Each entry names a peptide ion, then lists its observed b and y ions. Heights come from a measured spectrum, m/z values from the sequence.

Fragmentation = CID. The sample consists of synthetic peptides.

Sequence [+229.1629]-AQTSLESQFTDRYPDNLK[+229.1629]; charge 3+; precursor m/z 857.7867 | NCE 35
301.21 5 b1
376.28 20 y1
408.24 2 y5^2+
429.27 5 b2
489.36 7 y2
530.31 7 b3
567.83 43 y7^2+
603.40 57 y3
617.35 8 b4
625.34 3 y8^2+
675.86 3 y9^2+
718.43 6 y4
730.43 10 b5
749.40 3 y10^2+
797.41 21 b12^2+
813.43 9 y11^2+
815.48 25 y5
859.47 2 b6
878.94 7 b13^2+
921.47 4 y13^2+
927.47 2 b14^2+
946.50 3 b7
978.55 14 y6
984.98 100 b15^2+
1021.52 8 y15^2+
1042.00 8 b16^2+
1072.05 13 y16^2+
1074.56 5 b8
1098.54 6 b17^2+
1134.65 2 y7
1136.08 6 y17^2+
1221.63 3 b9
1322.68 1 b10
1437.71 20 b11
1712.88 1 y12

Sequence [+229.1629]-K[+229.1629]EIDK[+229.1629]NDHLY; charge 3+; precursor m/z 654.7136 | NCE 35
358.74 3 b2^2+
415.28 1 b3^2+
432.22 4 y3
472.79 8 b4^2+
547.25 4 y4
567.29 5 y7^2+
587.43 2 b1
623.84 100 y8^2+
688.36 2 y9^2+
708.44 2 b6^2+
716.47 2 b2
765.96 28 b7^2+
834.49 4 b8^2+
944.58 3 b4
1018.55 2 y6

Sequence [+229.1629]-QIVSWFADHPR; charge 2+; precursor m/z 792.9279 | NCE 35
272.17 6 y2
358.23 15 b1
409.23 70 y3
471.31 14 b2
524.26 3 y4
570.38 16 b3
595.29 3 y5
657.41 13 b4
705.87 3 b10^2+
742.36 17 y6
843.49 7 b5
928.44 5 y7
990.56 6 b6
1015.47 13 y8
1061.60 6 b7
1114.54 15 y9
1176.63 100 b8
1227.63 13 y10
1313.68 8 b9
1410.74 2 b10

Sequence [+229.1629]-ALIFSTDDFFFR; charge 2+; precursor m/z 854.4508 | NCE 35
301.21 16 b1
414.29 100 b2
527.38 26 b3
616.32 79 y4
674.44 21 b4
731.35 53 y5
846.38 16 y6
862.52 5 b6
977.55 37 b7
1034.46 16 y8
1092.58 47 b8
1181.53 53 y9
1239.65 5 b9
1294.61 89 y10
1386.71 11 b10
1407.69 16 y11
1533.78 21 b11

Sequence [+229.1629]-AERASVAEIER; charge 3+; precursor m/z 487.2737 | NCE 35
175.12 18 y1
293.68 13 b3^2+
301.21 3 b1
304.16 2 y2
329.20 4 b4^2+
358.70 5 y6^2+
372.71 5 b5^2+
402.22 4 y7^2+
417.25 21 y3
422.25 3 b6^2+
430.25 14 b2
437.74 2 y8^2+
457.77 10 b7^2+
515.79 15 y9^2+
522.29 72 b8^2+
546.29 6 y4
578.83 35 b9^2+
580.31 8 y10^2+
586.35 3 b3
617.33 22 y5
643.35 100 b10^2+
657.39 1 b4
716.39 5 y6
803.43 4 y7
874.46 5 y8
1043.57 2 b8

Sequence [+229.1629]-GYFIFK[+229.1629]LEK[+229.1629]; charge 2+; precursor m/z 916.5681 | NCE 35
287.19 8 b1
376.28 78 y1
450.26 34 b2
488.33 9 y4^2+
505.32 36 y2
561.87 15 y5^2+
597.32 67 b3
607.87 27 b6^2+
618.40 65 y3
664.41 19 b7^2+
691.94 30 y7^2+
710.41 61 b4
728.93 76 b8^2+
773.48 30 y8^2+
857.48 42 b5
975.66 49 y4
1122.73 100 y5
1214.73 53 b6
1235.81 40 y6
1327.82 34 b7
1382.88 44 y7
1456.86 79 b8
1545.94 9 y8

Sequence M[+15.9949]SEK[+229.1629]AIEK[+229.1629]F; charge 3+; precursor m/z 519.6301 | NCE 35
166.09 2 y1
235.07 4 b2
361.19 17 b4^2+
364.12 4 b3
383.24 7 y4^2+
396.71 42 b5^2+
418.76 1 y5^2+
453.25 82 b6^2+
523.34 6 y2
597.39 8 y6^2+
652.39 100 y3
661.91 11 y7^2+
696.40 5 b8^2+
705.42 3 y8^2+
721.38 1 b4
765.47 20 y4
792.41 2 b5
836.51 6 y5

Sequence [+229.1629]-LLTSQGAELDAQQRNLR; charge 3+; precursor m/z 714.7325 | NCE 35
288.20 2 y2
343.25 9 b1
402.25 4 y3
443.25 100 y7^2+
456.34 8 b2
500.77 2 y8^2+
557.39 29 b3
558.35 4 y4
621.83 2 y10^2+
644.42 4 b4
657.35 3 y11^2+
686.41 4 y5
749.89 2 y13^2+
772.48 7 b5
793.41 8 y14^2+
829.50 5 b6
843.93 17 y15^2+
870.98 4 b14^2+
885.50 6 y7
900.54 37 b7
928.00 15 b15^2+
984.54 23 b16^2+
1000.53 1 y8
1029.58 14 b8
1142.66 2 b9
1257.69 28 b10

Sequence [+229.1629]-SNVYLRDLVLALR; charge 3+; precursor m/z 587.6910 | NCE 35
175.12 5 y1
288.20 3 y2
359.24 3 y3
400.26 2 y7^2+
431.25 4 b2
472.32 16 y4
481.78 10 b6^2+
530.31 21 b3
534.85 4 y9^2+
539.30 34 b7^2+
571.39 15 y5
595.84 7 b8^2+
616.38 3 y10^2+
645.37 20 b9^2+
665.91 4 y11^2+
684.48 18 y6
693.38 19 b4
701.92 40 b10^2+
722.94 2 y12^2+
737.43 100 b11^2+
793.98 41 b12^2+
799.50 21 y7
806.46 8 b5